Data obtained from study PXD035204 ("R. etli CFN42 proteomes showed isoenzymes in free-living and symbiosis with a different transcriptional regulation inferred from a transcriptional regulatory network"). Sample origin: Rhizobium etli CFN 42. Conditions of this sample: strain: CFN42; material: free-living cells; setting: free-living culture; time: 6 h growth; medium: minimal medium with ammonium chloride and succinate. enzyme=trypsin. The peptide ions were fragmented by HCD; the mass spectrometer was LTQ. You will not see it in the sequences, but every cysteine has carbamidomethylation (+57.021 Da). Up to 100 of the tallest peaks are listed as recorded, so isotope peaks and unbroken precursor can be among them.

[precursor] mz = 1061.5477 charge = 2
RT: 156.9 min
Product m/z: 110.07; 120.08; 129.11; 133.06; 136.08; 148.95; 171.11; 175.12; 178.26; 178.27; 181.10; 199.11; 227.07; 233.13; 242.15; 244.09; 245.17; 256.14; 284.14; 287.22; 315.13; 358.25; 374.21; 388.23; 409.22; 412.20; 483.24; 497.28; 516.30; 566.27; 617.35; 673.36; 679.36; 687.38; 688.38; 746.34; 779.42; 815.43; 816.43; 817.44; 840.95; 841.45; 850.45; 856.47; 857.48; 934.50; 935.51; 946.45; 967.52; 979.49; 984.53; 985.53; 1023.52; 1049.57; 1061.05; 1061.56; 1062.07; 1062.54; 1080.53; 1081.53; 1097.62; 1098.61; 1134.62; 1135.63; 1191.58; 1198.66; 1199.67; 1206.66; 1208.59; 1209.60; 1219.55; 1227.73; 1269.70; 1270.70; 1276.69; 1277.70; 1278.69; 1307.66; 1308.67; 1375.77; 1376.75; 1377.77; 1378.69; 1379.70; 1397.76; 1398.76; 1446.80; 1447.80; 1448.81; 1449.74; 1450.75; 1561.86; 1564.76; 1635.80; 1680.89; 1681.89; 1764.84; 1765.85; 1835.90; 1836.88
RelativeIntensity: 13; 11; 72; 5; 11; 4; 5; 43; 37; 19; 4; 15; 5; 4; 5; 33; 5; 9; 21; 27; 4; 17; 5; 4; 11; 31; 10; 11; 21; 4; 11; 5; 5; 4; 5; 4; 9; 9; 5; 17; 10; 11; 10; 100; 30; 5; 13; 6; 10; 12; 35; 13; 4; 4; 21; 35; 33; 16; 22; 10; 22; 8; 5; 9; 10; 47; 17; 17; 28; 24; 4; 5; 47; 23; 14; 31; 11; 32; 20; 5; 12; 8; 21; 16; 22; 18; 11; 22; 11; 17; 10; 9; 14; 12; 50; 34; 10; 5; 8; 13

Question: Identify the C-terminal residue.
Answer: R, that is, arginine.

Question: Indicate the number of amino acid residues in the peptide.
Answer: Number of residues: 19.

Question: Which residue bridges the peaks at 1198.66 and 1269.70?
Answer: Spacing 71.04 -> alanine (A), residue mass 71.04.

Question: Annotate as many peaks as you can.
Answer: y1 (175.12), y4 (516.30), y5 (617.35), y6 (688.38), y8 (856.47), y9 (984.53), y10 (1097.62), y11 (1198.66), y12 (1269.70), y13 (1397.76), y15 (1680.89), y15++ (840.95), b2 (244.09), b2-NH3 (227.07), internal PWQ (412.20), internal PWQA (483.24), y15++ isotope (841.45), y8 isotope (857.48), y9 isotope (985.53), y10 isotope (1098.61), y11 isotope (1199.67), y12 isotope (1270.70), y13 isotope (1398.76), y15 isotope (1681.89)

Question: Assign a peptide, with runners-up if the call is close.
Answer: {"DQPTPWQATLQPAATPIMR": 0.90}

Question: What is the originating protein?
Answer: Cytochrome c oxidase subunit 2 (ctaC, Q2KBM3), residues 23 to 41.

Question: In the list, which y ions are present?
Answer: y1, y4, y5, y6, y8, y9, y10, y11, y12, y13 and y15.